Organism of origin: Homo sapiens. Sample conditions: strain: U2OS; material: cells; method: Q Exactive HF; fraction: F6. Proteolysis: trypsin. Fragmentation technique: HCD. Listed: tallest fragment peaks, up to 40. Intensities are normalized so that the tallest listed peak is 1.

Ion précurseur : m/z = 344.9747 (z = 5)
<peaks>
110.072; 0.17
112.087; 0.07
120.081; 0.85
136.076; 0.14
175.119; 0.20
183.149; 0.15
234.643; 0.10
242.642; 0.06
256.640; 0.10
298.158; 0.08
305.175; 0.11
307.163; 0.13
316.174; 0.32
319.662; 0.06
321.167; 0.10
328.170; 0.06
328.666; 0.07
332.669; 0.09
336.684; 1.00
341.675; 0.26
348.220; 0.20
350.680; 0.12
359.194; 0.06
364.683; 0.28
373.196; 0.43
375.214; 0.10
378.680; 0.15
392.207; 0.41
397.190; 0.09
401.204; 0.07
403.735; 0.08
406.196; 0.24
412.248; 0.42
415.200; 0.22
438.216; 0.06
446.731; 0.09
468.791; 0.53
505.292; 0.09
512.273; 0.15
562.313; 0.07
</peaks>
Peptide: RFAHTSEFNYHRR [99%]
Modified residues: none
Elemental formula: C76H109N27O20
Explained intensity: 51%
Backbone bonds with an ion: 9 of 12
From protein: Zinc finger and BTB domain-containing protein 39 (ZBTB39, O15060)
Location: 613-625
Measured neutral mass: 1719.837 Da
Stretches of unproven order: R1-A3, H11-R12
Fragment matches:
<peaks>
110.072; 0.17 (immonium H)
112.087; 0.07 (immonium R-NH3)
120.081; 0.85 (immonium F)
136.076; 0.14 (immonium Y)
175.119; 0.20 (y(1))
183.149; 0.15 (?)
234.643; 0.10 (y(3)++)
242.642; 0.06 (?)
256.640; 0.10 (b(4)++)
298.158; 0.08 (y(6)+++)
305.175; 0.11 (?)
307.163; 0.13 (b(5)++)
316.174; 0.32 (y(4)++)
319.662; 0.06 (?)
321.167; 0.10 (?)
328.170; 0.06 (?)
328.666; 0.07 (?)
332.669; 0.09 (?)
336.684; 1.00 (?)
341.675; 0.26 (b(6)-H2O++)
348.220; 0.20 (?)
350.680; 0.12 (b(6)++)
359.194; 0.06 (?)
364.683; 0.28 (y(5)-NH3++)
373.196; 0.43 (y(5)++)
375.214; 0.10 (b(3))
378.680; 0.15 (?)
392.207; 0.41 (?)
397.190; 0.09 (?)
401.204; 0.07 (?)
403.735; 0.08 (?)
406.196; 0.24 (b(7)-H2O++)
412.248; 0.42 (?)
415.200; 0.22 (b(7)++)
438.216; 0.06 (y(6)-NH3++)
446.731; 0.09 (y(6)++)
468.791; 0.53 (?)
505.292; 0.09 (?)
512.273; 0.15 (b(4))
562.313; 0.07 (?)
</peaks>